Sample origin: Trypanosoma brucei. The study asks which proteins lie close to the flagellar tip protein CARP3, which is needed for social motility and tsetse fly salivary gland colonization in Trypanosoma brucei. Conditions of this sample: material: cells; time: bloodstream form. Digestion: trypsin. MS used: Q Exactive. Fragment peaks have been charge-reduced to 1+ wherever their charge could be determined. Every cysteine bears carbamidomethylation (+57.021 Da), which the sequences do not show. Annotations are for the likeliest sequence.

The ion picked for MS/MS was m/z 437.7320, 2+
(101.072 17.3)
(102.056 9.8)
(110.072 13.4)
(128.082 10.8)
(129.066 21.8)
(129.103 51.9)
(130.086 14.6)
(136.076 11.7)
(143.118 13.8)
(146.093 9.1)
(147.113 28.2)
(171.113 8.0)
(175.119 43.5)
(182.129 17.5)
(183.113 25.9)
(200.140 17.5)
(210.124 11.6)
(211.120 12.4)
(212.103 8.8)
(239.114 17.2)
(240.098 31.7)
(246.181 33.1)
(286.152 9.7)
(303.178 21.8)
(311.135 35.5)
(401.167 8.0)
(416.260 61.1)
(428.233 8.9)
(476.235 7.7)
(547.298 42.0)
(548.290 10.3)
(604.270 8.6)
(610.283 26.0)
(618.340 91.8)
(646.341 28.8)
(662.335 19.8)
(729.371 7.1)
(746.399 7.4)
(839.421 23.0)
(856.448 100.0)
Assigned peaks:
- 101.072: a1
- 175.119: y1
- 239.114: b2-18
- 240.098: b2-17
- 286.152: y2-17
- 303.178: y2
- 311.135: b3-17
- 416.260: y3
- 547.298: y4
- 618.340: y5
- 729.371: y6-17
- 746.399: y6
Peptide matches:
#1 QQAMLQR - near certain
Modifications: none | Elemental formula: C35H63N13O11S | Residues whose order the peaks leave open: none